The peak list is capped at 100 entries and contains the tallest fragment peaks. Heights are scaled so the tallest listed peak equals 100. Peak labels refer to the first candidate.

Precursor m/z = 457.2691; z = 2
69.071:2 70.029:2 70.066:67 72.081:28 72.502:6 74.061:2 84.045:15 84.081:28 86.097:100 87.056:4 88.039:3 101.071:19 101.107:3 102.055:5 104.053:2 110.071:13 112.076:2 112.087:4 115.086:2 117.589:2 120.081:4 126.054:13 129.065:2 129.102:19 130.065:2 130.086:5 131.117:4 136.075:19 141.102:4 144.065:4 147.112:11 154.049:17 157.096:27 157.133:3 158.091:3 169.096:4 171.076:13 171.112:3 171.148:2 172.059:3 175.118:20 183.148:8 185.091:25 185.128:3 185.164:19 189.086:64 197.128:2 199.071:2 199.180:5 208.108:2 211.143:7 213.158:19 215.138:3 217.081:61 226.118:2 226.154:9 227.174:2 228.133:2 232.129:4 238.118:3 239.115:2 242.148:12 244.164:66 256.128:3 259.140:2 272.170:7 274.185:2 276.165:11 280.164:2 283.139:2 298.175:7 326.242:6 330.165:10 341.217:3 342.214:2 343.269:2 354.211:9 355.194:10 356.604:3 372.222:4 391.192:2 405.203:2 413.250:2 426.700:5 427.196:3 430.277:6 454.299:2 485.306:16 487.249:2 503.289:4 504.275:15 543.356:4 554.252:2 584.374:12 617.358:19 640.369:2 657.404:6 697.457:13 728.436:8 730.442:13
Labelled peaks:
70.066 P immonium
72.081 V immonium
84.045 E-H2O immonium
84.081 K-NH3 immonium
86.097 L/I immonium
101.071 Q immonium
101.107 K immonium
102.055 E immonium
129.102 y1-H2O
130.086 y1-NH3
147.112 y1
185.164 LV-CO internal
189.086 a2
199.071 b2-H2O
213.158 LV internal
217.081 b2
226.118 QP internal
226.154 y2-H2O
242.148 LQ internal
244.164 y2
326.242 LVL internal
330.165 b3
341.217 VLQ internal
354.211 y3-H2O
355.194 y3-NH3
372.222 y3
454.299 LVLQ internal
485.306 y4
584.374 y5
697.457 y6
Putative peptide: SELVLQPK - 99%
Modified residues: none
Calculated monoisotopic mass: 912.5280 Da
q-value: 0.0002
Protein: GmrSD restriction endonucleases N-terminal domain-containing protein (NITMOv2_1306, A0A0K2GA33)
Position in protein: 21-28
Organism: Nitrospira moscoviensis
Neutral mass: 912.524 Da

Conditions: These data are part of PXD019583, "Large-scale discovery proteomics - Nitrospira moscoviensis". The sample derives from Nitrospira moscoviensis. Recorded for this sample: run type: fraction series; strain: M-1; genome: NZ_CP011801.1; material: cells; medium: NOB mineral salts medium with nitrite; setting: membrane bioreactor, steady state; extract: soluble protein fraction, high pH reversed-phase fractionated; fraction: high pH fraction 3. Protease: trypsin. MS used: Q Exactive.